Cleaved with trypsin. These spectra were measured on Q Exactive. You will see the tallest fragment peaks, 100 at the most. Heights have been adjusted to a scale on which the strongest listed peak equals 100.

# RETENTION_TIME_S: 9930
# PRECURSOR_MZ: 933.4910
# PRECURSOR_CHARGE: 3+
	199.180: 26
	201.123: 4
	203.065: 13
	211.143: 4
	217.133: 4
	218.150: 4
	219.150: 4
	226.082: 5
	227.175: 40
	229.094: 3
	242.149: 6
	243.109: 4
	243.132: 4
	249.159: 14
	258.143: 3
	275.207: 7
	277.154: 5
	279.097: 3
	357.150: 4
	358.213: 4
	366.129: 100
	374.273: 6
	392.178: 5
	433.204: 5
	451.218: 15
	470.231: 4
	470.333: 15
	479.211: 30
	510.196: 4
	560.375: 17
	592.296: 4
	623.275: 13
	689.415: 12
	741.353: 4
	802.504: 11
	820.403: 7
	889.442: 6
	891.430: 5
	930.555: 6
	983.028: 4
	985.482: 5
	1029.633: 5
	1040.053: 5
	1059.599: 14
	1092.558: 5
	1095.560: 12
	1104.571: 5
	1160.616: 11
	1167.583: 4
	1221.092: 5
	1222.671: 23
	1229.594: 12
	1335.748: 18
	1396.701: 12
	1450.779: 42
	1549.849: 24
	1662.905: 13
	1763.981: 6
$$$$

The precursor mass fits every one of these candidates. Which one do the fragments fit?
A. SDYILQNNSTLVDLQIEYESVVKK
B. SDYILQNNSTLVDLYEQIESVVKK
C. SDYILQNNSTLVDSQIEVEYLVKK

B, SDYILQNNSTLVDLYEQIESVVKK. Matched b and y ions per candidate: 17 for A, 20 for B and 14 for C.

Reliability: 0.99
Fragment matches: y2 at 275.207; y3 at 374.273; y5 at 560.375; y6 at 689.415; y7 at 802.504; y8 at 930.555; y9 at 1059.599; y10 at 1222.671; y11 at 1335.748; y12 at 1450.779; y13 at 1549.849; y14 at 1662.905; y15 at 1763.981; y17++ at 983.028; y18++ at 1040.053; y20++ at 1160.616; b2 at 203.065; b3 at 366.129; b4 at 479.211; b5 at 592.296; y19-NH3++ at 1095.560; a4 at 451.218; int IL-CO at 199.180; int IL at 227.175; int NN at 229.094; int LQ at 242.149; int QN at 243.109; int IE at 243.132; int YI-CO at 249.159; int YI at 277.154; int DY at 279.097; int QNN at 357.150; int DYI at 392.178; int LQNN at 470.231